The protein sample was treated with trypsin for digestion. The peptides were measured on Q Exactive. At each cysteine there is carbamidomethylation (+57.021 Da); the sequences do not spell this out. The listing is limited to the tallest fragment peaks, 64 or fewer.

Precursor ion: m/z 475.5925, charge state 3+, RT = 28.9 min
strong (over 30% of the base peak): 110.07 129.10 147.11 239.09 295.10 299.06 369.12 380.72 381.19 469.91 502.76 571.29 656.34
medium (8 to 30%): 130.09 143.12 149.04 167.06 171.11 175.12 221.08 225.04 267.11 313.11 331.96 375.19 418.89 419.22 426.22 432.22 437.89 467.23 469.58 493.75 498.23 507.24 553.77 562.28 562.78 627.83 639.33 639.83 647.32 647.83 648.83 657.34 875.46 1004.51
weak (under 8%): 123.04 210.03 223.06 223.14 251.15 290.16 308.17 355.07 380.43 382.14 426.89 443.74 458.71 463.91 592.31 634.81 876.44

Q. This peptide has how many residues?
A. 12 amino acid residues.

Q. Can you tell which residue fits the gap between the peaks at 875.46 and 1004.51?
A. Spacing 129.05 -> glutamate (E), residue mass 129.04.

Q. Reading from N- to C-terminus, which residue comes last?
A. K (lysine).

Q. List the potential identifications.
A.
#1 LGIHEDSQNRKK (near certain)

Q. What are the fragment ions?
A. 110.07 (H immonium), 129.10 (y1-H2O), 130.09 (y1-NH3), 143.12 (a2), 147.11 (y1), 171.11 (b2), 251.15 (int. IH), 267.11 (int. HE), 308.17 (int. GIH), 380.72 (y6(2+)), 382.14 (int. HED), 418.89 (y10(3+)), 419.22 (y10(3+) isotope), 437.89 (y11(3+)), 469.91 (p-NH3(3+)), 493.75 (y8-H2O(2+)), 502.76 (y8(2+)), 562.28 (y9-H2O(2+)), 562.78 (y9-NH3(2+)), 571.29 (y9(2+)), 627.83 (y10(2+)), 639.83 (b11(2+)), 647.83 (y11-NH3(2+)), 656.34 (y11(2+)), 875.46 (y7), 1004.51 (y8)